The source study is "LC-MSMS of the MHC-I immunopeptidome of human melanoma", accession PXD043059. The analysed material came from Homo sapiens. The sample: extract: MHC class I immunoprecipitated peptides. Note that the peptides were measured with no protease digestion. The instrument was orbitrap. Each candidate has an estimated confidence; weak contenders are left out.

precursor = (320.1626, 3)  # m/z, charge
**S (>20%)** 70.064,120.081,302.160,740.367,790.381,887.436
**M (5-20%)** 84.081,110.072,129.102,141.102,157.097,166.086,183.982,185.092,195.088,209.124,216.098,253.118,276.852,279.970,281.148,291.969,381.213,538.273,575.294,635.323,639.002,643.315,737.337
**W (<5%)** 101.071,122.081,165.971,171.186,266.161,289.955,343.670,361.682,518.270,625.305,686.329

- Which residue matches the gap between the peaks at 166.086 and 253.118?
  The step is 87.032; serine (S) has residue mass 87.032 and matches it.

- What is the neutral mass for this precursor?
  The calculation (m/z − 1.00728) × 3 returns 957.466 Da.

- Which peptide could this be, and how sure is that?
  APSQGHKSF
Confidence in the match: very high
Other possibilities: none

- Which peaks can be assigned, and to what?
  [(166.086, "y(1)"), (253.118, "y(2)"), (381.213, "y(3)"), (518.270, "y(4)"), (575.294, "y(5)"), (790.381, "y(7)"), (887.436, "y(8)"), (686.329, "y(6)-NH3"), (343.670, "y(6)-NH3(2+)"), (141.102, "a(2)"), (157.097, "PS-CO internal"), (185.092, "PS internal"), (195.088, "GH internal"), (216.098, "SQ internal"), (266.161, "HK internal"), (635.323, "PSQGHK internal"), (70.064, "imm P"), (84.081, "imm K-NH3"), (101.071, "imm Q"), (110.072, "imm H"), (120.081, "imm F")]